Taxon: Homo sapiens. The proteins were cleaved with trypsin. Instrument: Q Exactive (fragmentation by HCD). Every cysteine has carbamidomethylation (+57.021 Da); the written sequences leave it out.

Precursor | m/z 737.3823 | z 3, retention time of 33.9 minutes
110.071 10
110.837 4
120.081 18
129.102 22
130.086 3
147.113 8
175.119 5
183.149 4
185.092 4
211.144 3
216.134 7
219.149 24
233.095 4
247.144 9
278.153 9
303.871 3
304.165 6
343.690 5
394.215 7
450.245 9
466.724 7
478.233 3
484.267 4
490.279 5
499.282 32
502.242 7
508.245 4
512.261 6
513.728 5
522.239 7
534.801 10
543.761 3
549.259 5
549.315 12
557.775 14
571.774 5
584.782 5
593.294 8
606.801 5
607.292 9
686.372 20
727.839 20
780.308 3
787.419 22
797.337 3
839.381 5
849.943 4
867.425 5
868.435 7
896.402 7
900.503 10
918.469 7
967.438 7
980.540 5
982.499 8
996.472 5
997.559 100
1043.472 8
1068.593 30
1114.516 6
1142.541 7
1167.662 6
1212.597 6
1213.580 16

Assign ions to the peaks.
[(175.119, "y1 +R"), (450.245, "y3 +FQ"), (549.315, "y4 +V"), (686.372, "y5 +H"), (343.690, "y5^2+"), (787.419, "y6 +T"), (394.215, "y6^2+"), (900.503, "y7 +L"), (997.559, "y8 +P"), (499.282, "y8^2+"), (1068.593, "y9 +A"), (534.801, "y9^2+"), (1167.662, "y10 +V"), (849.943, "y14^2+"), (918.469, "y15^2+ +H"), (982.499, "y17^2+ +GA"), (247.144, "b2 +VF"), (304.165, "b3 +G"), (512.261, "b5 +AH"), (1043.472, "b9"), (522.239, "b9^2+"), (1142.541, "b10 +V"), (571.774, "b10^2+"), (1213.580, "b11 +A"), (607.292, "b11^2+"), (490.279, "y8-H2O^2+"), (513.728, "b9-NH3^2+"), (219.149, "a2"), (484.267, "a5"), (183.149, "int(PL-CO)"), (211.144, "int(PL)"), (110.071, "H immonium"), (120.081, "F immonium")]

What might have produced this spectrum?
VFGAHKDCQVAPLTHVFQR
P(correct): 99%